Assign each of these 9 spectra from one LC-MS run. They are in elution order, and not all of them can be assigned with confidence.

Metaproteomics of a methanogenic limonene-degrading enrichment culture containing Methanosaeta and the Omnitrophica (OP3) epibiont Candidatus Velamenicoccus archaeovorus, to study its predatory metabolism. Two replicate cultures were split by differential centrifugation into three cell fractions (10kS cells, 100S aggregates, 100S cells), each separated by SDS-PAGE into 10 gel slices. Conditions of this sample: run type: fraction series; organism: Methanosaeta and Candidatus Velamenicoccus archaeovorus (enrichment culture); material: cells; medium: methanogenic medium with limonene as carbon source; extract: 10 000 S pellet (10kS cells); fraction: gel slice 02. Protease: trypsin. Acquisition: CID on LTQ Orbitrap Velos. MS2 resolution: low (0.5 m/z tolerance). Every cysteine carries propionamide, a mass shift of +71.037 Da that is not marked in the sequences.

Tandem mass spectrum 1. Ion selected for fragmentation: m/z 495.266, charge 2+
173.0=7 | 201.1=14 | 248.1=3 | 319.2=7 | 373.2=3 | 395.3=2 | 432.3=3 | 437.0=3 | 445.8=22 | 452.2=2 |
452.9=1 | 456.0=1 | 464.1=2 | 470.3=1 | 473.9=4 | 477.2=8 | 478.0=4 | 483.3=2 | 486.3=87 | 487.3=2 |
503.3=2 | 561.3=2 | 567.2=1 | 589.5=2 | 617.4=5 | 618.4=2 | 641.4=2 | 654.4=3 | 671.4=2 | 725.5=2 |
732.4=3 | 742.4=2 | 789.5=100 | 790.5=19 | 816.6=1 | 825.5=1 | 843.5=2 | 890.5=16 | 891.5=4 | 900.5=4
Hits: {"VTEVGDGKGK": "55%"}
Observed mass: 988.517 Da
Fragment matches: 173.0: a2+, 201.1: b2+, 437.0: y9-H2O++, 445.8: y9++, 789.5: y8+, 790.5: y8+ isotope, 890.5: y9+, 891.5: y9+ isotope

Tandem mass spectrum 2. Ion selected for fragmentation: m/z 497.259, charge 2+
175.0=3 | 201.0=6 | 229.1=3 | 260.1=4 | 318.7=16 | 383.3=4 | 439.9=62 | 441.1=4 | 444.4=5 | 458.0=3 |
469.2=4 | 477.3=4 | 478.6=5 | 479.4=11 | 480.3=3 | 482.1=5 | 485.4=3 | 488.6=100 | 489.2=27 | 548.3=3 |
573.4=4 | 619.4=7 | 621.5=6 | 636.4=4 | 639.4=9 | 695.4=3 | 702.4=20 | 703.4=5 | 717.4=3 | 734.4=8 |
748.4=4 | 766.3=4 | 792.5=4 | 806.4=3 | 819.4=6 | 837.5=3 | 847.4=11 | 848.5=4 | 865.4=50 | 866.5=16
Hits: {"M(ox)LNMDLIK": "65%"}
Observed mass: 992.503 Da
Fragment matches: 260.1: y2+, 488.6: parent-H2O++, 489.2: b4-NH3+, 619.4: y5+, 621.5: b5+, 717.4: b6-NH3+, 734.4: b6+, 819.4: a7+, 847.4: b7+, 848.5: b7+ isotope

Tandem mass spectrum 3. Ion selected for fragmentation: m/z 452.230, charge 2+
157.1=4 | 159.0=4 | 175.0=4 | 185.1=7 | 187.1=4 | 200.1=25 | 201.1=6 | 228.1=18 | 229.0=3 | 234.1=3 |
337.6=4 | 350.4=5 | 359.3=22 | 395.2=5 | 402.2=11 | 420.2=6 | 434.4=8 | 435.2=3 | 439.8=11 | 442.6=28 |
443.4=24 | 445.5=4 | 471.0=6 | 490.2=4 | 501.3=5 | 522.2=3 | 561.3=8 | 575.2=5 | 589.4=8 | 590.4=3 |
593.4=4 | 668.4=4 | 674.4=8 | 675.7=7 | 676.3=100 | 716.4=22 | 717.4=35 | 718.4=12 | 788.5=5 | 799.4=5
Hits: {"NIDADSIR": "90%"}
Observed mass: 902.445 Da; Order taken from the database: D5-I7
Fragment matches: 157.1: y1-H2O+, 175.0: y1+, 200.1: a2+, 228.1: b2+, 395.2: y7++, 490.2: y4+, 501.3: a5+, 561.3: y5+, 676.3: y6+

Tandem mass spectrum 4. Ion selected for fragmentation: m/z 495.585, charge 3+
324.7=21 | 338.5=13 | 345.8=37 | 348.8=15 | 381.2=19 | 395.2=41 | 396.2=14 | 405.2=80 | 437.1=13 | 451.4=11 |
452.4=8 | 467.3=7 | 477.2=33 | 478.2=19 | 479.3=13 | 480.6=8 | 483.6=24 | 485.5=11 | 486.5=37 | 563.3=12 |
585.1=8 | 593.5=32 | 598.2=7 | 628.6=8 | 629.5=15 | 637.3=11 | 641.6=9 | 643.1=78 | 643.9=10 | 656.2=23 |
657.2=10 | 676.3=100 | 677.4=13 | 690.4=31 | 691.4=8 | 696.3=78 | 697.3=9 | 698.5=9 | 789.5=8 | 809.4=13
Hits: unassigned
Observed mass: 1483.733 Da

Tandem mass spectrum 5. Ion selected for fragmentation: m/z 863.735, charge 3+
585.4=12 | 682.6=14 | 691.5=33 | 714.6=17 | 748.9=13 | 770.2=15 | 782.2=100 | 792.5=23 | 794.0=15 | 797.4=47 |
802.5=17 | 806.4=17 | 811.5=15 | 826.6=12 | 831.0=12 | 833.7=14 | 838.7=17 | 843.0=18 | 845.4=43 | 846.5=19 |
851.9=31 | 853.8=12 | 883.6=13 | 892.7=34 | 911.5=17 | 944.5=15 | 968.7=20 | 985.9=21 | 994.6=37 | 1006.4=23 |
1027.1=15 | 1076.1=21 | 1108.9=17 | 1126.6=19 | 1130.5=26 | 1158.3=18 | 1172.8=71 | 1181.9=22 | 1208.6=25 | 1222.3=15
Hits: unidentified
Observed mass: 2588.183 Da

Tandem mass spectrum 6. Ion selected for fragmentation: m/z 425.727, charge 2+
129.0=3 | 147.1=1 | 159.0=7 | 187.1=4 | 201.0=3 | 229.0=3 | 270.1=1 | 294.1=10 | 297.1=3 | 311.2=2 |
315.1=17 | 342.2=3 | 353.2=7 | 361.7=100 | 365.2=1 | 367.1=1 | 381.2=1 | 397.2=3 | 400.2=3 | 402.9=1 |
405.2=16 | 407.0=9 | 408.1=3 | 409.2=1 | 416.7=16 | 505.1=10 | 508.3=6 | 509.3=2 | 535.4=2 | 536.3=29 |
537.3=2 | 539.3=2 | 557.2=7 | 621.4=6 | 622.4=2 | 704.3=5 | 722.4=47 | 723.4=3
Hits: {"GAWLEFK": "80%"}
Observed mass: 849.439 Da
Fragment matches: 147.1: y1+, 159.0: Imm-W, 294.1: y2+, 297.1: b3-H2O+, 315.1: b3+, 361.7: y5++, 397.2: y6++, 400.2: a4+, 405.2: y3-H2O+, 416.7: parent-H2O++, 536.3: y4+, 537.3: y4+ isotope, 557.2: b5+, 722.4: y5+, 723.4: y5+ isotope

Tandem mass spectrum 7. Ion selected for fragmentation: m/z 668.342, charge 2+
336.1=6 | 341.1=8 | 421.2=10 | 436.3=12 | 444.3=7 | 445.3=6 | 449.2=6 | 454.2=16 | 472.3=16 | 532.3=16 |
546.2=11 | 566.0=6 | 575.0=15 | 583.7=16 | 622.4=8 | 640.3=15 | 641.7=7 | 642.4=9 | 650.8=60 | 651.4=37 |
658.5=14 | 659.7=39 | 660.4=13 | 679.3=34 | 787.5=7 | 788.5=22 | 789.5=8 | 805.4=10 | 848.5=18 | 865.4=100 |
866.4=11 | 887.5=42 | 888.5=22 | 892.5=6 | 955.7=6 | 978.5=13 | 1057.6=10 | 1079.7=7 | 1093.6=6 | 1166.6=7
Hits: no confident match
Observed mass: 1334.669 Da

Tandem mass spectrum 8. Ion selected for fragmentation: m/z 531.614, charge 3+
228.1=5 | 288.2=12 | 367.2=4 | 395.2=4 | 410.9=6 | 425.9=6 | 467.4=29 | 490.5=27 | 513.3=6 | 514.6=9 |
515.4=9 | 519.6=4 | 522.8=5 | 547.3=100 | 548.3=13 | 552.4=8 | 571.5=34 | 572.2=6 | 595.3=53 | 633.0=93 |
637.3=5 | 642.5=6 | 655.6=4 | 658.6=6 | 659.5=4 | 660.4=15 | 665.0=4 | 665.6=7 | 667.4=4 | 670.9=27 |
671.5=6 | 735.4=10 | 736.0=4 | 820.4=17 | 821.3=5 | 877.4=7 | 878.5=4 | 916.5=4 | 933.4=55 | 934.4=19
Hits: {"M(ox)LQTGLLGDETGTIK": "25%"}
Observed mass: 1591.820 Da
Fragment matches: 410.9: y8++, 467.4: y9++, 547.3: b5+, 548.3: b5+ isotope, 552.4: y11++, 660.4: b6+, 820.4: y8+, 821.3: y8+ isotope, 916.5: y9-NH3+, 933.4: y9+, 934.4: y9+ isotope

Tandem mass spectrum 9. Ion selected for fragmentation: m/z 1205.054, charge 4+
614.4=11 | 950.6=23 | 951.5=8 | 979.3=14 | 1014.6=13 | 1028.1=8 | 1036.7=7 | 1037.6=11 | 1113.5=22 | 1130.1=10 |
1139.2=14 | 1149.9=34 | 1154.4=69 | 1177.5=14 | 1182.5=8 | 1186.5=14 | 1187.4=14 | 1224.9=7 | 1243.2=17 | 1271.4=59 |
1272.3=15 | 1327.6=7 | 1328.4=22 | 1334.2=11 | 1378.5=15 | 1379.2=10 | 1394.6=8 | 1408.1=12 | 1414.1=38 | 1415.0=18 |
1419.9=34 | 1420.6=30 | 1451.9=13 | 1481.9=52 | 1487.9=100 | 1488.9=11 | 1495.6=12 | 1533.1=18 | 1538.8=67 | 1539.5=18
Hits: unidentified
Observed mass: 4816.187 Da